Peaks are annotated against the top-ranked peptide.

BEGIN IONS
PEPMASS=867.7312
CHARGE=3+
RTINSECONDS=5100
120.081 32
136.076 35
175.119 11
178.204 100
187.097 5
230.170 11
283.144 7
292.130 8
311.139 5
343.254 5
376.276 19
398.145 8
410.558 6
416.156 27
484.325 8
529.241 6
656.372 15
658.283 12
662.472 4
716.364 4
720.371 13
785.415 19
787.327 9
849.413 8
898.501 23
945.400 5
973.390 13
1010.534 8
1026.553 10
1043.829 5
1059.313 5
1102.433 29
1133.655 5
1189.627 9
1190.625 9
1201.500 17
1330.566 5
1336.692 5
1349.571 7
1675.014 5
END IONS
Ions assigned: immonium Y at 136.076 | immonium F at 120.081 | b9 at 1102.433 | b3 at 416.156 | y8-CH4SO at 898.501 | y7-CH4SO at 785.415 | b10 at 1201.500 | y6-CH4SO at 656.372 | y6 at 720.371 | b8 at 973.390 | b5 at 658.283 | y1 at 175.119 | y9-CH4SO at 1026.553 | y10-CH4SO isotope at 1190.625 | y10-CH4SO at 1189.627 | b6 at 787.327 | b3-H2O at 398.145 | y4-CH4SO at 484.325 | int. YQ at 292.130 | y7 at 849.413 | int. FY-CO at 283.144 | b4 at 529.241 | a8 at 945.400 | y11-CH4SO at 1336.692 | b11-H2O at 1330.566 | int. FY at 311.139
First choice: DYHIEEGEEVFYQLEGDM(+15.99)ILR (very high, 99%)
Chemical formula: C115H169N27O40S
Monoisotopic mass: 2600.1741 Da
Precursor mass error: -0.9 ppm
Cleavages seen: 10 of 20
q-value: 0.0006

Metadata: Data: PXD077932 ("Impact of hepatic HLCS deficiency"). Sample organism: Mus musculus. The sample: run type: fraction series; material: liver; genotype: Hlcs floxed; time: 24 h fasted; tmt mix: eGFP-injected control and iCre-injected Hlcs liver knockout; fraction: 2. The protease here was trypsin. Instrument and fragmentation method: Orbitrap Fusion Lumos, HCD.